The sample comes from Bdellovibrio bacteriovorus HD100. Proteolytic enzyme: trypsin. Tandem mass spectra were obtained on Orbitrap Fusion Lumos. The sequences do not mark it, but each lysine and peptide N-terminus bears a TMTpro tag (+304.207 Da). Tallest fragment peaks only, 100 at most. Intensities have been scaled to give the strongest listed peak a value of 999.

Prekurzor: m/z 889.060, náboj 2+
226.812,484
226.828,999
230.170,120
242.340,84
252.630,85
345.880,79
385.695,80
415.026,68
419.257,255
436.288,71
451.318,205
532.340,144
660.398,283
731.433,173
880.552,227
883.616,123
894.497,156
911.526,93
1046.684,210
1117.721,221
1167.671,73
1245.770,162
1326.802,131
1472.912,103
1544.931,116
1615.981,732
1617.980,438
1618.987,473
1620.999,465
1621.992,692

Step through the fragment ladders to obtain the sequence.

Precursor m/z 889.060 at 2+ works out to 1776.105 Da neutral mass.

y ladder as read from the C-terminus, with water plus a proton (19.018) as the base:
y1 451.318: +432.300 = K(+304.21)
y2 883.616: +432.298 = K(+304.21)
y3 1046.684: +163.068 = Y
y4 1117.721: +71.037 = A
y5 1245.770: +128.049 = Q
Remaining mass between the last y ion and MH+: 531.34 = tentatively A + R, or L/I + N, or Q + V, after taking off the terminal +304.21, order unknown

The b series goes from the N-terminus, and its starting value is a proton (1.007):
b1 419.257: +418.250 = N with the terminal +304.21
b2 532.340: +113.083 = L/I
b3 660.398: +128.058 = Q
b4 731.433: +71.035 = A
b5 894.497: +163.064 = Y
b6 1326.802: +432.305 = K(+304.21)
Beyond the last b ion, up to the whole peptide (MH+, less water): 432.30 = K(+304.21)

The peptide NIQAYKK is the match, with a theoretical mass of 1776.108 Da. The masses do not tell L from I, so that choice is not read from the ladders.

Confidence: near certain, 99%
Interpreted peaks: 419.257 (b(1)), 451.318 (y(1)), 532.340 (b(2)), 660.398 (b(3)), 731.433 (b(4)), 880.552 (prec-17^2), 883.616 (y(2)), 894.497 (b(5)), 1046.684 (y(3)), 1117.721 (y(4)), 1245.770 (y(5)), 1326.802 (b(6))